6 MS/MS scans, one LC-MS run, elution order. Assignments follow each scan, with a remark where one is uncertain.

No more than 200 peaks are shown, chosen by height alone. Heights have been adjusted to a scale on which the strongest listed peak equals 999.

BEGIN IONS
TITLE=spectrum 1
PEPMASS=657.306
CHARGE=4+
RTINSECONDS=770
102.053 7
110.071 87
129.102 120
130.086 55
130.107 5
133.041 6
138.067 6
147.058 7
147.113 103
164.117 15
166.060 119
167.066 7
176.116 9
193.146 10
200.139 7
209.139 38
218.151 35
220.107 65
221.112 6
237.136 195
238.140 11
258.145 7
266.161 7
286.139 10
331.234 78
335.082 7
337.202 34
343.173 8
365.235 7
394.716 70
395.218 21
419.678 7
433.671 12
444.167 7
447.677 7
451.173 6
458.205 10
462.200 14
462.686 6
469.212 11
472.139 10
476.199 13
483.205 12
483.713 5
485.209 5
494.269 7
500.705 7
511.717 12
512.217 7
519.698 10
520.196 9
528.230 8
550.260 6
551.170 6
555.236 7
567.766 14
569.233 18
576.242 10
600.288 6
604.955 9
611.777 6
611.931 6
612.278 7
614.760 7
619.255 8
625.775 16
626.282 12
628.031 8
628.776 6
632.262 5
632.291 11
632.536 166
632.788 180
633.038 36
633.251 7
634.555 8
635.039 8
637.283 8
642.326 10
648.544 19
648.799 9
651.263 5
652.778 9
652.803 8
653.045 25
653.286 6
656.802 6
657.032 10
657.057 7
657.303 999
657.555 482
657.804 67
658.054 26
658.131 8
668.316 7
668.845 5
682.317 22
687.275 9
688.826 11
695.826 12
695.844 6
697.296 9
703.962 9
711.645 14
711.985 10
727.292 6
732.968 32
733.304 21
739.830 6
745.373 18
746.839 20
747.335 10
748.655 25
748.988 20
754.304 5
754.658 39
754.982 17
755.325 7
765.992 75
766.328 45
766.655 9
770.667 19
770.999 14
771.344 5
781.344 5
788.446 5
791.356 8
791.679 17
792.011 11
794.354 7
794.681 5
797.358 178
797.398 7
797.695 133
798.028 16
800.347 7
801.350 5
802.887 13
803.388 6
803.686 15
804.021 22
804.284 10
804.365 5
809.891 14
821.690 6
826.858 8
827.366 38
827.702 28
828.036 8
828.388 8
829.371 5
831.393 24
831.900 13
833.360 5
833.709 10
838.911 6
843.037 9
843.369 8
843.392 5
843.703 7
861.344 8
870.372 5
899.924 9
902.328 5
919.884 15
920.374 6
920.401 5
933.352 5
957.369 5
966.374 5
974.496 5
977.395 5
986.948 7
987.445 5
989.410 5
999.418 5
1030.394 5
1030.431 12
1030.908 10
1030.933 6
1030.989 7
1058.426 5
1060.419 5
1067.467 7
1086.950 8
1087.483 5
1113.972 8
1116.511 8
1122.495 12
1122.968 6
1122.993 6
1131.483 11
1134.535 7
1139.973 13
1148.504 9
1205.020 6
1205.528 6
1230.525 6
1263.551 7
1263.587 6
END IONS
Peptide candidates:
1) VHKEC(cam)C(pam)HGDLLEC(cam)ADDRADLAK (very likely)
Modified residues: carbamidomethylation on C5, propionamide on C6 and carbamidomethylation on C13; Calculated monoisotopic mass: 2625.1734 Da
Annotated peaks:
ion	m/z
H immonium	110.071
y1-H2O	129.102
y1-NH3	130.086
y1-H2O M+1	130.107
y1	147.113
y2-H2O	200.139
a2	209.139
y2	218.151
b2	237.136
b2 M+1	238.140
KE internal	258.145
HK internal	266.161
GDL internal	286.139
y3	331.234
C(cam)C(pam) internal	335.082
y6 2+	337.202
DRA internal	343.173
b3	365.235
y7 2+	394.716
y7 2+ M+1	395.218
b7 2+	483.205
b4	494.269
b8 2+	511.717
b8 2+ M+1	512.217
HKEC(cam) internal	555.236
y10 2+	567.766
b9 2+	569.233
y16 3+	600.288
b10 2+	625.775
b10 2+ M+1	626.282
y11 2+	632.291
y21 4+	632.536
y21 4+ M+1	632.788
y21 4+ M+2	633.038
b5-NH3	637.283
parent-H2O 4+	652.803
parent-NH3 4+	653.045
parent 4+	657.303
parent 4+ M+1	657.555
parent 4+ M+2	657.804
parent 4+ M+3	658.054
b11 2+	682.317
y12 2+	688.826
b17 3+	703.962
y18 3+	711.645
y18 3+ M+1	711.985
y13 2+	745.373
b12 2+	746.839
b12 2+ M+1	747.335
y19 3+	754.658
b19 3+	765.992
b19 3+ M+1	766.328
y20 3+	797.358
y20 3+ M+1	797.695
y20 3+ M+2	798.028
y14 2+	802.887
y14 2+ M+1	803.388
b20 3+	803.686
b20 3+ M+1	804.021
b13 2+	826.858
b21 3+	827.366
b21 3+ M+1	827.702
b21 3+ M+2	828.036
y15 2+	831.393
y15 2+ M+1	831.900
y21 3+	843.037
y21 3+ M+1	843.369
y21 3+ M+2	843.703
y16 2+	899.924
b15 2+	919.884
y9	974.496
b16 2+	977.395
y17 2+	986.948
y17 2+ M+1	987.445
y10-H2O	1116.511
y19-H2O 2+	1122.495
y19-NH3 2+	1122.968
y19-H2O 2+ M+1	1122.993
y19 2+	1131.483
y10	1134.535
b19-NH3 2+	1139.973
b20 2+	1205.020
b20 2+ M+1	1205.528
y11	1263.551

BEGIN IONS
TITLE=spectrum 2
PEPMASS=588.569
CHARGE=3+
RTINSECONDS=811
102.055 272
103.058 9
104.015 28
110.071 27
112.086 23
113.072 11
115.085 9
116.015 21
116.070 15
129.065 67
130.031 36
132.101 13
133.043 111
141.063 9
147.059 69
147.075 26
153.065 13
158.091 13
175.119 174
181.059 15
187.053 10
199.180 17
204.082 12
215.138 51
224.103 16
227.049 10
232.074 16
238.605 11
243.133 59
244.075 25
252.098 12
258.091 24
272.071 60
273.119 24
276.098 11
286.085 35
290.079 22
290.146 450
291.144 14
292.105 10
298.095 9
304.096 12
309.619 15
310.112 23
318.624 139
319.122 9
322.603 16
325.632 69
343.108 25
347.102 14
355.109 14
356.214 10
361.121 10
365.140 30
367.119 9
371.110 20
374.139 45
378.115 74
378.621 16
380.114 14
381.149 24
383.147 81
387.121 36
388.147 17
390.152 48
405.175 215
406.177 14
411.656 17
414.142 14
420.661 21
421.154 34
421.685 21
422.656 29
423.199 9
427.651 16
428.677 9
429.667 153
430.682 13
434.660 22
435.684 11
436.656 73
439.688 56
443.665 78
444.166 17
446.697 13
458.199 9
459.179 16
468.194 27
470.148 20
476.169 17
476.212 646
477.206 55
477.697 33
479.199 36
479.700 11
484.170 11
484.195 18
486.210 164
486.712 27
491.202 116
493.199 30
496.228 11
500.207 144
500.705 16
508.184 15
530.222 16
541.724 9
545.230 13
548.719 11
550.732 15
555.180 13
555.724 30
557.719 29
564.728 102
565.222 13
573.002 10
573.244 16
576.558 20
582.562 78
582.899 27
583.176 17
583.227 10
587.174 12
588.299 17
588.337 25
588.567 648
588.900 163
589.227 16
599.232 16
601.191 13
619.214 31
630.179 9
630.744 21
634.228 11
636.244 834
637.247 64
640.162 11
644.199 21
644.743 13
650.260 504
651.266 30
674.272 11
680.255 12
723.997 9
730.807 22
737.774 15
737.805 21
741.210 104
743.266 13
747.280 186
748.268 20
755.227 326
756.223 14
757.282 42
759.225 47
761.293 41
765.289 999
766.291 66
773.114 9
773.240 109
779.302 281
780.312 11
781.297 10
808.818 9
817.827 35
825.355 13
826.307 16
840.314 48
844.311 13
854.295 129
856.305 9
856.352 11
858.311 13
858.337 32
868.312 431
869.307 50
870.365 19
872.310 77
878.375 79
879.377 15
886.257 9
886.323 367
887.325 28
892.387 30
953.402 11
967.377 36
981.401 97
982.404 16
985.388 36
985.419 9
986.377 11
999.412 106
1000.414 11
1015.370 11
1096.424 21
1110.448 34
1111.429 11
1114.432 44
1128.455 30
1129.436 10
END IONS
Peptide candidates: unknown

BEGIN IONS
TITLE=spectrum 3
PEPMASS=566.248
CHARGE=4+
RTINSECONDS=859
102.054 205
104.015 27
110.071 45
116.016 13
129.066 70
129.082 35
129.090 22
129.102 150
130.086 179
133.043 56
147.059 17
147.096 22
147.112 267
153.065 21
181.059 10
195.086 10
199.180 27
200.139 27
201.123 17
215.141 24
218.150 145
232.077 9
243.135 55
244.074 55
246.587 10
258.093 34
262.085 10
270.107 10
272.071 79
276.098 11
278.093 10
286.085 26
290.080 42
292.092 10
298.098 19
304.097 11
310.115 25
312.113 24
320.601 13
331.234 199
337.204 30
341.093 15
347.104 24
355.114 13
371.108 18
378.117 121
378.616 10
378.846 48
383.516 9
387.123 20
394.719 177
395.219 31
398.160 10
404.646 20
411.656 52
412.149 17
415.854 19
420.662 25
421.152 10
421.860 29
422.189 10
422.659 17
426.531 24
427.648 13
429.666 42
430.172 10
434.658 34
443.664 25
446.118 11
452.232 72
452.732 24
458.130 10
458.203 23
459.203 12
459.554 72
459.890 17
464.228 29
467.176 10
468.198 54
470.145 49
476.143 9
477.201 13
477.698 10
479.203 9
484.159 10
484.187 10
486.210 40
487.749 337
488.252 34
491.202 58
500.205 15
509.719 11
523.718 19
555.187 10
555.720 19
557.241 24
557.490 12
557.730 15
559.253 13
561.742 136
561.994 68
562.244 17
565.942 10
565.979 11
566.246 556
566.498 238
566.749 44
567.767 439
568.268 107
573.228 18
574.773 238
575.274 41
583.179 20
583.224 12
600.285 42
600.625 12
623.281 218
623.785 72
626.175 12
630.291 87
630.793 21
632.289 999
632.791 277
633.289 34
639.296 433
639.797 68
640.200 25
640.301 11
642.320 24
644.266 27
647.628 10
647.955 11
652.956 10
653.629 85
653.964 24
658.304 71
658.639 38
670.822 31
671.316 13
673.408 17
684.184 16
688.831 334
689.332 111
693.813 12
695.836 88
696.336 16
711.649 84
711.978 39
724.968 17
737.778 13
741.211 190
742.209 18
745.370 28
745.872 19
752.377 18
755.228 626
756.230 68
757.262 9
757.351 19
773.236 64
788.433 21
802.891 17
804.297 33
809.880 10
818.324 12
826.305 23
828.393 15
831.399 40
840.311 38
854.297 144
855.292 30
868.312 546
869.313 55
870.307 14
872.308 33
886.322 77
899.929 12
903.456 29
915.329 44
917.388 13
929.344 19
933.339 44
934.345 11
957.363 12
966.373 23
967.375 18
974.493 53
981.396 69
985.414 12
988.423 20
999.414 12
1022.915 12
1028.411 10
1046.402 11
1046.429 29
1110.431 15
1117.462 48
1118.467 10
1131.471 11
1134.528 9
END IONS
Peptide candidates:
1) EC(cam)C(pam)HGDLLEC(cam)ADDRADLAK (very likely)
Modified residues: carbamidomethylation on C2, propionamide on C3 and carbamidomethylation on C10; Calculated monoisotopic mass: 2260.9511 Da
Annotated peaks:
ion	m/z
a1	102.054
H immonium	110.071
y1-H2O	129.102
y1-NH3	130.086
C(cam) immonium	133.043
y1	147.112
y2-H2O	200.139
y2-NH3	201.123
LE-CO internal	215.141
y2	218.150
C(cam)A internal	232.077
LE internal	243.135
a2	262.085
b2-H2O	272.071
b2	290.080
b4-H2O 2+	292.092
HGD internal	310.115
C(pam)H internal	312.113
b5-H2O 2+	320.601
y3	331.234
y6 2+	337.204
C(cam)AD internal	347.104
b6-H2O 2+	378.117
b6-H2O 2+ M+1	378.616
y10 3+	378.846
b6 2+	387.123
y7 2+	394.719
y7 2+ M+1	395.219
y11 3+	421.860
b7-H2O 2+	434.658
b7 2+	443.664
b3-H2O	446.118
y8 2+	452.232
y8 2+ M+1	452.732
ADDR internal	458.203
ADDR internal M+1	459.203
y12 3+	459.554
y12 3+ M+1	459.890
EC(cam)AD internal	476.143
C(pam)HGD internal	484.159
y9 2+	487.749
y9 2+ M+1	488.252
b8-H2O 2+	491.202
b8 2+	500.205
b9-H2O 2+	555.720
y10-NH3 2+	559.253
parent-H2O 4+	561.742
parent-NH3 4+	561.994
parent-NH3 4+ M+1	562.244
parent 4+	566.246
parent 4+ M+1	566.498
parent 4+ M+2	566.749
b4-H2O	583.179
y16 3+	600.285
y16 3+ M+1	600.625
y11-H2O 2+	623.281
y11-H2O 2+ M+1	623.785
y11 2+	632.289
y11 2+ M+1	632.791
y11 2+ M+2	633.289
b5-H2O	640.200
y17 3+	658.304
y17 3+ M+1	658.639
y6	673.408
y12 2+	688.831
y12 2+ M+1	689.332
y18 3+	711.649
y18 3+ M+1	711.978
b12 2+	737.778
y13 2+	745.370
y13 2+ M+1	745.872
b6-H2O	755.228
b6-H2O M+1	756.230
b6	773.236
y7	788.433
y14 2+	802.891
y15 2+	831.399
b7-H2O	868.312
b7-H2O M+1	869.313
b7	886.322
y16 2+	899.929
y8	903.456
b16-H2O 2+	957.363
b16 2+	966.373
y9	974.493
b8-H2O	981.396
b8	999.414
b17 2+	1022.915
b9-H2O	1110.431
y10	1134.528

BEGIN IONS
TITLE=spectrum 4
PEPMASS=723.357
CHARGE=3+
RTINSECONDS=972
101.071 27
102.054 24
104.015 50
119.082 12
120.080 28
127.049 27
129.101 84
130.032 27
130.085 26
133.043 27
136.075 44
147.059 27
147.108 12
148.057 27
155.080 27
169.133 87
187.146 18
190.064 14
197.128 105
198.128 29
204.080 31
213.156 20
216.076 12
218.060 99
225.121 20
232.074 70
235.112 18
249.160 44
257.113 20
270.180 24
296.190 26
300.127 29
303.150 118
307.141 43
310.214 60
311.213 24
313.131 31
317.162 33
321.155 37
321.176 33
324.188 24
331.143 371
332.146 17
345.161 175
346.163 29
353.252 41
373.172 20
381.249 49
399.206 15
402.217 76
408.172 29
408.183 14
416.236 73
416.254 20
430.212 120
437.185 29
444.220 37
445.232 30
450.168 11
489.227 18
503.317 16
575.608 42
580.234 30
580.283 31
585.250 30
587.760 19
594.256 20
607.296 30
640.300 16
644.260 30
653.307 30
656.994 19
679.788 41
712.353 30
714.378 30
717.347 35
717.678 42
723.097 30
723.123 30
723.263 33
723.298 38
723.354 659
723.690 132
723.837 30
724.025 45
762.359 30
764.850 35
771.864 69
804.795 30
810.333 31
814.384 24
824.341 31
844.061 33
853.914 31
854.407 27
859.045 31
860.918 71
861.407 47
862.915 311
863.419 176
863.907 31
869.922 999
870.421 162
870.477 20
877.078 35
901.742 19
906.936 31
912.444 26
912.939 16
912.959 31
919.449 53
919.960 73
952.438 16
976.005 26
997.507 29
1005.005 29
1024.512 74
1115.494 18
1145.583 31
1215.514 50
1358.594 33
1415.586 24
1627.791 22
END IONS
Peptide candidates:
1) C(cam)GLVPVLAENYKTEGE(me)SC(cam)K (toss-up)
2) C(cam)GLVPVLAE(me)NYKTEGESC(cam)K (long shot)
3) C(cam)GLVPVLAENYKTE(me)GESC(cam)K (long shot)
4) C(cam)GLVPVLAENYK(me)TEGESC(cam)K (long shot)
Annotated peaks for the first candidate:
ion	m/z
E immonium	102.054
y1-H2O	129.101
y1-NH3	130.085
a1	133.043
Y immonium	136.075
VP-CO internal	169.133
a2	190.064
VP internal	197.128
b2	218.060
GLV internal	270.180
a3	303.150
y2	307.141
LVP internal	310.214
b3-H2O	313.131
b3	331.143
b3 M+1	332.146
PVLA internal	381.249
a4	402.217
b4	430.212
y5	594.256
y11 2+	679.788
b13-H2O 2+	714.378
parent-H2O 3+	717.347
parent-H2O 3+ M+1	717.678
parent 3+	723.354
parent 3+ M+1	723.690
parent 3+ M+2	724.025
y13 2+	771.864
y7	824.341
y15-H2O 2+	860.918
y15-NH3 2+	861.407
y15 2+	869.922
y15 2+ M+1	870.421
y16 2+	919.449
y8	952.438
y17 2+	976.005
y9	1115.494
y11	1358.594

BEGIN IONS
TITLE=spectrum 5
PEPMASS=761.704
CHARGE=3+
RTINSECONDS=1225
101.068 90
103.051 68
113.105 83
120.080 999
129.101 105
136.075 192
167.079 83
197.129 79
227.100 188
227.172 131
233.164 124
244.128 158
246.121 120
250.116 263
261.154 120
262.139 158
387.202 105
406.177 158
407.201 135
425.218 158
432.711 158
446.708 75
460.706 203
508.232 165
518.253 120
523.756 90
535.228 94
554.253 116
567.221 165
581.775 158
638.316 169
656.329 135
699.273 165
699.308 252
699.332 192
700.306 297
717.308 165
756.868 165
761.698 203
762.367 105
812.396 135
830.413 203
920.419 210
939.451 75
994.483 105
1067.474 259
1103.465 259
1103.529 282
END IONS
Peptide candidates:
1) NYQEAKDAFLGSFLYE(-h2o)YSR (long shot)
2) NYQEAKDAFLGS(-h2o)FLYEYSR (long shot)
3) NYQEAKDAFLGSFLYEYS(-h2o)R (long shot)
Annotated peaks for the first candidate:
ion	m/z
F immonium	120.080
Y immonium	136.075
a2	250.116
b3	406.177
y3-H2O	407.201
y3	425.218
b8 2+	460.706
y8 2+	523.756
b4	535.228
b10-H2O 2+	581.775
y5	699.308
b6-NH3	717.308
parent 3+	761.698
y6	812.396
y14-H2O 2+	830.413
b8	920.419
y16 2+	939.451
y17-H2O 2+	994.483
b9	1067.474
y9	1103.529

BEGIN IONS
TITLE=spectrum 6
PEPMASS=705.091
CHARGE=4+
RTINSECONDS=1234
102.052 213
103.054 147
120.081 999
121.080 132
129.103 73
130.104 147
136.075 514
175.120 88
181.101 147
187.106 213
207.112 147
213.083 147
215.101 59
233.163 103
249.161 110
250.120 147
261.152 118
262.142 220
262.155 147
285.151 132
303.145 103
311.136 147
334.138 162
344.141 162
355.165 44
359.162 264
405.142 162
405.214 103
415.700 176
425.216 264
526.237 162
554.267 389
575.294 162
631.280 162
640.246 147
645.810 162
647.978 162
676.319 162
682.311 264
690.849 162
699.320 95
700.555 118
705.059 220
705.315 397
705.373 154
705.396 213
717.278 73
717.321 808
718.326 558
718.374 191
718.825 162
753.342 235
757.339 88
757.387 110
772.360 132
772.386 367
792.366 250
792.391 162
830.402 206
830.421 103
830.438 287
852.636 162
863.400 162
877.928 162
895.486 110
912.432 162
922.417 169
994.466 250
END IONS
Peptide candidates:
1) DVC(cam)K(me)NYQEAKDAFLGSFLYEYSR (toss-up)
2) DVC(cam)KNYQE(me)AKDAFLGSFLYEYSR (long shot)
3) D(me)VC(cam)KNYQEAKDAFLGSFLYEYSR (long shot)
4) DVC(cam)KNYQEAKD(me)AFLGSFLYEYSR (long shot)
Annotated peaks for the first candidate:
ion	m/z
F immonium	120.081
Y immonium	136.075
y1	175.120
a2	187.106
b2	215.101
b4-H2O 2+	250.120
y2	262.155
DAF internal	334.138
y5 2+	359.162
FLGS internal	405.214
y6 2+	415.700
y3	425.216
b8 2+	526.237
y4	554.267
b5	631.280
y5-H2O	699.320
y5	717.321
y5 M+1	718.326
b13 2+	792.366
y6	830.402
b16-NH3 2+	912.432
b7	922.417
b17 2+	994.466

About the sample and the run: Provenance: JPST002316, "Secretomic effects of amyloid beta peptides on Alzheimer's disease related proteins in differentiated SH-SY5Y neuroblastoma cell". The sample was taken from Homo sapiens. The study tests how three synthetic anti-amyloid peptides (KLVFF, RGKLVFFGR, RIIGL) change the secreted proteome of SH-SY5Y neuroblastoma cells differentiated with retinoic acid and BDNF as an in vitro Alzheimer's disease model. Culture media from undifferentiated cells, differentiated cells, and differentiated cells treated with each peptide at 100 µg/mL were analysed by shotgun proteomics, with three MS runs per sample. Recorded for this sample: strain: SH-SY5Y; material: culture medium (secretome); differentiation: retinoic acid and BDNF; dose: 100 µg/mL; medium: DMEM with 10% FBS; method: nanoLC ZenoTOF 7600 DDA. Protease: trypsin. Fragmentation = HCD.